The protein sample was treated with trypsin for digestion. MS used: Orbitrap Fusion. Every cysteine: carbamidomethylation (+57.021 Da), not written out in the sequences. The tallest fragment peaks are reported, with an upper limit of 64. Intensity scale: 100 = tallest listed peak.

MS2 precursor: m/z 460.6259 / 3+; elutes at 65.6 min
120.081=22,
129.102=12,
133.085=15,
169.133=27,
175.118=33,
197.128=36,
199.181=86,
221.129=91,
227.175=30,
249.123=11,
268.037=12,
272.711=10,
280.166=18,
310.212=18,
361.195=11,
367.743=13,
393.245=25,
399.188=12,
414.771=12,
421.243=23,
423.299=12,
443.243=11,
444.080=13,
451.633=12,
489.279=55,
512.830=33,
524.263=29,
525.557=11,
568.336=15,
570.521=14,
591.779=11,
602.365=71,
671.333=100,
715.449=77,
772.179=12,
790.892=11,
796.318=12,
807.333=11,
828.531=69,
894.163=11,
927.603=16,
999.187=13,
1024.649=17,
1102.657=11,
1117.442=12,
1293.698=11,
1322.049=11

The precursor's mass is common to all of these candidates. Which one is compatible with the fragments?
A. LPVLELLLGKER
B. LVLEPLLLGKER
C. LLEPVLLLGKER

Candidate C. Matches (b and y ions) = 8 for A, 6 for B and 10 for C.

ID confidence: confident
Fragment assignments: 175.118 = y1 | 489.279 = y4 | 602.365 = y5 | 715.449 = y6 | 828.531 = y7 | 414.771 = y7++ | 927.603 = y8 | 1024.649 = y9 | 512.830 = y9++ | 227.175 = b2 | 568.336 = y10-H2O++ | 199.181 = a2 | 169.133 = PV-CO internal | 197.128 = PV internal | 310.212 = PVL internal | 423.299 = PVLL internal